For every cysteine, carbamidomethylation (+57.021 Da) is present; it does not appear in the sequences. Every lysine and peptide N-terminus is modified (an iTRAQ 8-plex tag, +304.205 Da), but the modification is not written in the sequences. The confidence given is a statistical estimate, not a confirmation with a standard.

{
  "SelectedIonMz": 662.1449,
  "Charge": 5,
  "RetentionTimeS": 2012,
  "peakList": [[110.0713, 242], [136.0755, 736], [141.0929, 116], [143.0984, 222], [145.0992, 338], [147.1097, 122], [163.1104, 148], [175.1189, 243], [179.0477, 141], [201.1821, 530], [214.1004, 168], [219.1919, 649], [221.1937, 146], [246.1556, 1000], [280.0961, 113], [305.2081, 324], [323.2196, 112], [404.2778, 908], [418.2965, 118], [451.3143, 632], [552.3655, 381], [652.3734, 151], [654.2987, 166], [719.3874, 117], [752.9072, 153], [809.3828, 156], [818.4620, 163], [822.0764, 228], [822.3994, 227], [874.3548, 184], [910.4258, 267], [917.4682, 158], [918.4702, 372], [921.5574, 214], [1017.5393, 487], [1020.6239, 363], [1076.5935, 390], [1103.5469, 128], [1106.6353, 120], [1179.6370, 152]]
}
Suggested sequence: VGEEVPHPGIANPNIHGPDDNYQTK (fairly high, 90%)
Mods: only the fixed ones; Molecular formula: C131[13C]14H224N40[15N]2O46; Calculated monoisotopic mass: 3305.6890 Da; Share of listed intensity explained: 31%; Bond coverage: 7 of 24; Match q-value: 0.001; Source protein: Innexin (inx, A0A3R7MI87); Residues: 84-108
Identified fragments:
- 110.0713: imm H
- 136.0755: imm Y
- 404.2778: b1
- 451.3143: y1
- 552.3655: y2
- 719.3874: b4
- 752.9072: b12++
- 818.4620: b5
- 822.0764: b21+++

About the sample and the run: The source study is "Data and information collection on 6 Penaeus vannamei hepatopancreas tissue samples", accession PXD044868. Taxon: Penaeus vannamei. Sample conditions: material: hepatopancreas; treatment: white spot syndrome virus infection; time: 12 h post infection. The digest was prepared with trypsin. Acquisition was done on Q Exactive HF.